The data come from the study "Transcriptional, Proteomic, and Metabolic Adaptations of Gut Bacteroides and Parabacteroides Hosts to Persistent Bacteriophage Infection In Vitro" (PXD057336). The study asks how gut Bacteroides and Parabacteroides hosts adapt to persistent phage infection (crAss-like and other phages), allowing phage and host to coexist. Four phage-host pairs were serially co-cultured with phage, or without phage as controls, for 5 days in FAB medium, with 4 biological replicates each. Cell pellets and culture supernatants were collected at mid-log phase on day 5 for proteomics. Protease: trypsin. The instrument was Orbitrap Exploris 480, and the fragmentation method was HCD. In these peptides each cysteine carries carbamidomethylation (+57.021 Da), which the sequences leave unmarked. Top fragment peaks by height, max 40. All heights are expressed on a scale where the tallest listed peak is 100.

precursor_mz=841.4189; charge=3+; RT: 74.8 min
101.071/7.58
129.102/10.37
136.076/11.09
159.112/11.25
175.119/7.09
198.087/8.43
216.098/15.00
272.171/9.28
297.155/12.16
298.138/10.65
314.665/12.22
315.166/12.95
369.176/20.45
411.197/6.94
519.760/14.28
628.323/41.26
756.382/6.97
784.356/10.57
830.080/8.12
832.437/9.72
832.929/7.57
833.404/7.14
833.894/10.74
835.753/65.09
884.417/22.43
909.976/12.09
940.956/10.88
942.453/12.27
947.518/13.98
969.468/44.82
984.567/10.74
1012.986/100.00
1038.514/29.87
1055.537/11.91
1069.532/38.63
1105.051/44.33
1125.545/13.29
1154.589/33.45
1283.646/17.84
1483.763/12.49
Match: LAEEREVDLVEISPNAQPPVCR with an M+1 precursor
Conf.: 0.80
Explained peaks: 628.32 is y(5) | 1038.51 is y(9) | 1283.65 is b(11) | 519.76 is y(9)++ | 1125.55 is y(10) | 315.17 is y(5)++ 13C | 1483.76 is b(13) | 942.45 is b(8) | 314.67 is y(5)++ | 297.16 is int. AQP | 1055.54 is b(9) | 101.07 is imm Q | 175.12 is y(1) | 756.38 is y(6) | 411.20 is int. PNAQ